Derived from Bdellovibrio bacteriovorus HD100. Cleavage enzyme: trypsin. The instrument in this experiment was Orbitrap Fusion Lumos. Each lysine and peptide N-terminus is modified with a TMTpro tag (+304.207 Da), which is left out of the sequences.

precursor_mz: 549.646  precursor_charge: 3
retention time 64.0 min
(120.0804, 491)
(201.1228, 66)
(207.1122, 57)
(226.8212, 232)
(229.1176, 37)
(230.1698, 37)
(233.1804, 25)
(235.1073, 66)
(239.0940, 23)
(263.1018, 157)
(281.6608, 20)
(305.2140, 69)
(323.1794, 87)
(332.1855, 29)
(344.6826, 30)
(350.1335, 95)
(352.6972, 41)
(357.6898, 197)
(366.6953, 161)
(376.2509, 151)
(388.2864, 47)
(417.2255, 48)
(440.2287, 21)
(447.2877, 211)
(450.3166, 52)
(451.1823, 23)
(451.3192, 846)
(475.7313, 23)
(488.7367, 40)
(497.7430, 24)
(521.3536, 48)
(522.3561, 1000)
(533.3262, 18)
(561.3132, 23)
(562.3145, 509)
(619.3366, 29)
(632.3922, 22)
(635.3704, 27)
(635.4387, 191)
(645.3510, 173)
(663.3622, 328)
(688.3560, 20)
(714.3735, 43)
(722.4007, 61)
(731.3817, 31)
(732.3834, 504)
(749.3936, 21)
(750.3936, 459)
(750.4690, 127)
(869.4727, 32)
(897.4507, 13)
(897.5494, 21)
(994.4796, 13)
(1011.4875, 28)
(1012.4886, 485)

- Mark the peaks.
  120.0804 is imm(F) | 201.1228 is internal DL-CO | 207.1122 is internal SF-CO | 229.1176 is internal DL | 235.1073 is internal SF | 263.1018 is internal FD | 305.2140 is whole tag | 350.1335 is internal SFD | 376.2509 is b1 | 447.2877 is b2 | 451.1823 is internal DTSF | 451.3192 is y1 | 522.3561 is y2 | 562.3145 is b3 | 635.3704 is a4 | 635.4387 is y3 | 645.3510 is b4-H2O | 663.3622 is b4 | 722.4007 is a5 | 732.3834 is b5-H2O | 750.3936 is b5 | 750.4690 is y4 | 994.4796 is b7-H2O | 1012.4886 is b7

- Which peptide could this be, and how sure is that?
  AADTSFDLAK
Chance of being right: 0.99

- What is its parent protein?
  oxoglutarate dehydrogenase (succinyl-transferring) (sucA, Q6MJP2), residues 513 to 522.

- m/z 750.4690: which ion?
  The ion y4 accounts for m/z 750.4690: the last 4 residues (DLAK), charge 1+.